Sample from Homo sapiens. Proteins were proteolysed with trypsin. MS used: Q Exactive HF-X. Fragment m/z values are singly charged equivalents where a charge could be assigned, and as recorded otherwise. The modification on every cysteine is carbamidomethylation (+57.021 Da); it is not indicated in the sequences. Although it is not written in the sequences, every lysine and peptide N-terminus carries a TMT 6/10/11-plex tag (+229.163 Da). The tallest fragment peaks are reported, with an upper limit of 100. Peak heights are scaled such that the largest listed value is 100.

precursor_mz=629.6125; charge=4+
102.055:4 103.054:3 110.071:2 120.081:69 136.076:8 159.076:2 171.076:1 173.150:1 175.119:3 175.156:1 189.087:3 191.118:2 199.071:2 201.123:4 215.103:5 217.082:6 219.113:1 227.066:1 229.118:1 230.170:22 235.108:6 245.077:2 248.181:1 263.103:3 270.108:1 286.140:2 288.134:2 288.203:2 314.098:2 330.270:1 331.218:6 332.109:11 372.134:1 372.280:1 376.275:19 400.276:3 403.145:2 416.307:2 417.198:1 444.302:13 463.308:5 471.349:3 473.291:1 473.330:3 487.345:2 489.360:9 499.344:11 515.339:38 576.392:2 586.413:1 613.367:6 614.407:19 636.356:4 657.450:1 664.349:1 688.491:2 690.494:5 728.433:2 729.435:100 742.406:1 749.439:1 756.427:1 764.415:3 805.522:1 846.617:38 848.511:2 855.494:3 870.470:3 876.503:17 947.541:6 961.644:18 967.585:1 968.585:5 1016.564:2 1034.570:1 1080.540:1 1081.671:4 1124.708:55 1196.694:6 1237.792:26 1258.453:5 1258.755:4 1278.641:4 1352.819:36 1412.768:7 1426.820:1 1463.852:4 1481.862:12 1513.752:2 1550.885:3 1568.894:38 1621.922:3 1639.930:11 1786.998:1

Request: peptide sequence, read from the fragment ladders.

The precursor m/z of 629.6125 at charge 4+ translates to a neutral mass of 2514.421 Da.

y ions, from the C-terminus, starting at water plus a proton (19.018):
y1 376.275: +357.257 = K(+229.16)
y2 489.360: +113.085 = L/I
y3 846.617: +357.257 = K(+229.16)
y4 961.644: +115.027 = D
y5 1124.708: +163.064 = Y
y6 1237.792: +113.084 = L/I
y7 1352.819: +115.027 = D
y8 1481.862: +129.043 = E
y9 1568.894: +87.032 = S
y10 1639.930: +71.036 = A
y11 1786.998: +147.068 = F
From the end of the y ladder to the whole peptide (MH+): 728.43 = an unresolved gap

Beginning at a proton (1.007), read the b ions from the N-terminus:
b1 331.218: +330.211 = T with the terminal +229.16
b2 444.302: +113.084 = L/I
b3 515.339: +71.037 = A
b4 614.407: +99.068 = V
b5 729.435: +115.028 = D
b6 876.503: +147.068 = F
b7 947.541: +71.038 = A
b8 1034.570: +87.029 = S
b10 1278.641: +244.071 = a gap that fits D + E, or M(+15.99) + P (order open)

With a calculated mass of 2514.419 Da, TIAVDFASEDIYDKIK is the matched peptide. The steps do not tell L from I, so the letters chosen there are not shown by the ladders.

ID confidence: high, 99%
What each peak is:
376.28: y1 +K
489.36: y2 +I
846.62: y3 +K
961.64: y4 +D
1124.71: y5 +Y
1237.79: y6 +I
1352.82: y7 +D
1481.86: y8 +E
1568.89: y9 +S
1639.93: y10 +A
1787.00: y11 +F
331.22: b1 +T
444.30: b2 +I
515.34: b3 +A
614.41: b4 +V
729.44: b5 +D
876.50: b6 +F
947.54: b7 +A
1034.57: b8 +S
1278.64: b10 +ED
471.35: y2-H2O
1463.85: y8-H2O
1550.89: y9-H2O
1621.92: y10-H2O
1016.56: b8-H2O
416.31: a2
487.35: a3
586.41: a4
848.51: a6
159.08: internal-AS
189.09: internal-SE-CO
191.12: internal-FA-CO
199.07: internal-SE-H2O
201.12: internal-DI-CO
215.10: internal-VD
217.08: internal-SE
219.11: internal-FA
227.07: internal-ED-H2O
229.12: internal-DI
235.11: internal-DF-CO
245.08: internal-ED
263.10: internal-DF
286.14: internal-AVD
314.10: internal-SED-H2O
332.11: internal-SED
403.15: internal-ASED
473.29: internal-DK
636.36: internal-YDK
749.44: internal-IYDK
102.06: Imm-E
120.08: Imm-F
136.08: Imm-Y
230.17: tag ion